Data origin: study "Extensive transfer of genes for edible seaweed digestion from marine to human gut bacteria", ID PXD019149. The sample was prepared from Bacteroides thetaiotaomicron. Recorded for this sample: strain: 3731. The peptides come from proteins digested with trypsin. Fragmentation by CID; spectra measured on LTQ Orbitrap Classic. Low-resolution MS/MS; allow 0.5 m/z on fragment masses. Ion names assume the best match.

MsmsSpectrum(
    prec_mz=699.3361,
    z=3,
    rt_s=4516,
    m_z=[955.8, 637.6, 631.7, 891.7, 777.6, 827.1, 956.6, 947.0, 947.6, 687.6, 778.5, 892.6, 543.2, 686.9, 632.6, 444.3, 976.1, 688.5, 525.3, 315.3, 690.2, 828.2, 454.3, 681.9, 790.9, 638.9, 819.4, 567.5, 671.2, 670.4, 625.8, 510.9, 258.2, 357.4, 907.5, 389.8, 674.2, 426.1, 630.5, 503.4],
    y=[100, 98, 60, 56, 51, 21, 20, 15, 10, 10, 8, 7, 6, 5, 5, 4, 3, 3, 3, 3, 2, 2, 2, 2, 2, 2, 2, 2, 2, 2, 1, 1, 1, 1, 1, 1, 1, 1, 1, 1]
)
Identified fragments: {"b3": 315.3, "b4": 444.3, "y7²⁺": 454.3, "b5-H2O": 525.3, "b5": 543.2, "y10²⁺ or y15-H2O³⁺": 631.7, "y15³⁺": 637.6, "y11-H2O²⁺": 686.9, "y12²⁺": 777.6, "y13²⁺": 827.1, "y14²⁺": 891.7, "y15²⁺": 955.8}
Best match: SVQEVYQELIEDMKNDR, probability 99%
PTMs: none
Calculated mass: 2094.9892 Da
Error: -1.3 ppm
Explained intensity: 78%
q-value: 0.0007